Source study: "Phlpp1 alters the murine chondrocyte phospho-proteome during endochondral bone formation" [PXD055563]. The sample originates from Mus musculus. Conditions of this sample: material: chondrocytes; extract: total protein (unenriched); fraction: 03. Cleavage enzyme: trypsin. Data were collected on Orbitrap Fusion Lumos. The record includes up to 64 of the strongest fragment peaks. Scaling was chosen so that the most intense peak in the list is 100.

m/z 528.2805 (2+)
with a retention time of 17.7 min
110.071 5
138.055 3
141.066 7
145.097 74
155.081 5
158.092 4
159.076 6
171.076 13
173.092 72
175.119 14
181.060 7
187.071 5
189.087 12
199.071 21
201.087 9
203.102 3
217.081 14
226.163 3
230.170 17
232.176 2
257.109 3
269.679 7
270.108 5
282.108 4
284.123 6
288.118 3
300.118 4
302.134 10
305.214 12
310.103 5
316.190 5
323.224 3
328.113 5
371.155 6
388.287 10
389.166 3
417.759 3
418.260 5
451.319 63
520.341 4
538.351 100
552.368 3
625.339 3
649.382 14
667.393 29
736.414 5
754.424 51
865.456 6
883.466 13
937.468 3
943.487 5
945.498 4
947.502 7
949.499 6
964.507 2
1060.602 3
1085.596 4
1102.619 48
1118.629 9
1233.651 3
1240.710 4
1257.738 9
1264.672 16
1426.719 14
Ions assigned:
m/z 145.097: a2
m/z 155.081: b2-H2O
m/z 173.092: b2
m/z 189.087: internal ES-CO
m/z 199.071: internal ES-H2O
m/z 201.087: internal AE
m/z 217.081: internal ES
m/z 270.108: internal AES-H2O
m/z 284.123: b3-H2O
m/z 288.118: internal AES
m/z 302.134: b3
m/z 305.214: tag ion
m/z 371.155: b4-H2O
m/z 389.166: b4
m/z 451.319: y1
m/z 520.341: y2-H2O
m/z 538.351: y2
m/z 649.382: y3-H2O
m/z 667.393: y3
m/z 736.414: y4-H2O
m/z 754.424: y4
m/z 865.456: y5-H2O
m/z 883.466: y5
Leading candidate: TAESESK[TMTpro]
Confidence: 99%
Modifications: a TMTpro tag on K7; Molecular formula: C37[13C]7H75N9[15N]2O18; Calculated monoisotopic mass: 1054.5467 Da; Precursor mass error: -0.2 ppm; Intensity explained: 65%; Backbone bonds with an ion: 5 of 6; Taxon: Mus musculus; Order not shown by the fragments: T1-A2